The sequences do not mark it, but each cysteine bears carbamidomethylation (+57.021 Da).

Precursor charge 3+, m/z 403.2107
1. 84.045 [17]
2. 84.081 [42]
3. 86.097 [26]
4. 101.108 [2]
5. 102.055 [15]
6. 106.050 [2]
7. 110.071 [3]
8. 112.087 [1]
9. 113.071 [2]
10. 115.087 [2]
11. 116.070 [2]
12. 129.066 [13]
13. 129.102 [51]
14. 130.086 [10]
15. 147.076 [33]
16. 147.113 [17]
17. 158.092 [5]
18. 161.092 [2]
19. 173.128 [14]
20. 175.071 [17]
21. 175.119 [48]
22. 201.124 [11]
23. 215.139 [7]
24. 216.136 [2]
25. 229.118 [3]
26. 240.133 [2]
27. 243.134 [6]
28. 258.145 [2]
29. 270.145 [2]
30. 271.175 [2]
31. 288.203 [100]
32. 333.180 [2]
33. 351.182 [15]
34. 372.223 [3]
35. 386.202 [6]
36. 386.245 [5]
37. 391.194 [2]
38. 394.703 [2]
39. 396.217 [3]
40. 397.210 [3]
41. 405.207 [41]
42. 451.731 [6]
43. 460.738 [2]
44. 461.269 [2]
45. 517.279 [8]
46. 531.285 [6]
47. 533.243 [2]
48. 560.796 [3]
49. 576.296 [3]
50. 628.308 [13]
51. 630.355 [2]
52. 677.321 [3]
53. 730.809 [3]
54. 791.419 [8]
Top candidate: SSLESKDKGEK
Probability correct: 99%
Other possibilities: n/a
Mods: none; Molecular formula: C49H86N14O21; Calculated mass: 1206.6092 Da; Cleavages seen: 8 of 10; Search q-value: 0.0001; Source protein: Dedicator of cytokinesis protein 2 (DOCK2, Q92608); Protein positions: 515-525; Organism: Homo sapiens; Order taken from the database: S5-K6, G9-E10
Annotated peaks:
E-H2O immonium	84.045
K-NH3 immonium	84.081
L/I immonium	86.097
K immonium	101.108
E immonium	102.055
y1-H2O	129.102
y1-NH3	130.086
a2	147.076
y1	147.113
b2	175.071
y2-H2O	258.145
b3-H2O	270.145
y3	333.180
internal KDK	372.223
y7(2+)	396.217
p-H2O(3+)	397.210
y8-H2O(2+)	451.731
y8(2+)	460.738
y4	461.269
y9(2+)	517.279
y10(2+)	560.796
y5	576.296
y7	791.419

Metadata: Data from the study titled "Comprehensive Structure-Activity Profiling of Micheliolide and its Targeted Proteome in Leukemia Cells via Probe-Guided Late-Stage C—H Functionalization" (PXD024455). Sample species: Homo sapiens. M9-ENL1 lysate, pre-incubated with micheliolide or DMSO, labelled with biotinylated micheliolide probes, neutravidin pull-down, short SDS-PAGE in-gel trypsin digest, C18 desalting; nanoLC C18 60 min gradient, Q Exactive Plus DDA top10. Sample conditions: strain: M9-ENL1; material: cell lysate; extract: neutravidin pull-down with biotinylated micheliolide probe. Protein digestion was performed with trypsin. Spectra were acquired by HCD fragmentation; the instrument was Q Exactive Plus.